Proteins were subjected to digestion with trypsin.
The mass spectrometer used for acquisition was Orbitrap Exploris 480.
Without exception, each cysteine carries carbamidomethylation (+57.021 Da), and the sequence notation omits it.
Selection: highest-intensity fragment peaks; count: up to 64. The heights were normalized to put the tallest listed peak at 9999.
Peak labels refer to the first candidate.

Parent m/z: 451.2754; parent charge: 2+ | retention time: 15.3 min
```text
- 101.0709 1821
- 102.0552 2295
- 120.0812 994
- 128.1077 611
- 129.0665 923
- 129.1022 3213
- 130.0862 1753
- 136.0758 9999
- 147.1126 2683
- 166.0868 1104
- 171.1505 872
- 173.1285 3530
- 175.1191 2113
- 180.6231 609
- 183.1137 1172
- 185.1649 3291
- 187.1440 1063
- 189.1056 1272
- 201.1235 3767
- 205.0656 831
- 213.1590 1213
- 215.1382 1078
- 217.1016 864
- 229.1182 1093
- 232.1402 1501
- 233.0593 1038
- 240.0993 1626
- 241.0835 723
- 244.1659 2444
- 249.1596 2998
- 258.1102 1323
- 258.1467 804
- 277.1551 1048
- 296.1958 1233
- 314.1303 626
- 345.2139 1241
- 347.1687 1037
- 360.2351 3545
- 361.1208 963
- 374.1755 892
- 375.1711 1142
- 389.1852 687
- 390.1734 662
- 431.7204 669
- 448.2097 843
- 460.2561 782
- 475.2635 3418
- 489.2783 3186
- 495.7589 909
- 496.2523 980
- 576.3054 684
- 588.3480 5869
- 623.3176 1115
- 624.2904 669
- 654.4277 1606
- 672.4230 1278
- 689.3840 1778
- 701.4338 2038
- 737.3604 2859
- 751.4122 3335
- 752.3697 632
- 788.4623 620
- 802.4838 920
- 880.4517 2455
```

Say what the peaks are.
173.13 a(2), 175.12 y(1), 183.11 b(2)-H2O, 201.12 b(2), 232.14 y(2), 258.15 int(VAS), 296.20 b(3)-H2O, 489.28 y(5), 588.35 y(6), 701.43 y(7), 802.48 y(8)

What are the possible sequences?
VTLVVASGR, 99%

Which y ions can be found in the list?
y1, y2, y5, y6, y7 and y8.

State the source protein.
27S pre-rRNA (guanosine(2922)-2'-O)-methyltransferase (SPB1, P25582), residues 793 to 801.

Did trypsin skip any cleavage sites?
Zero.

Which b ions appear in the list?
b2.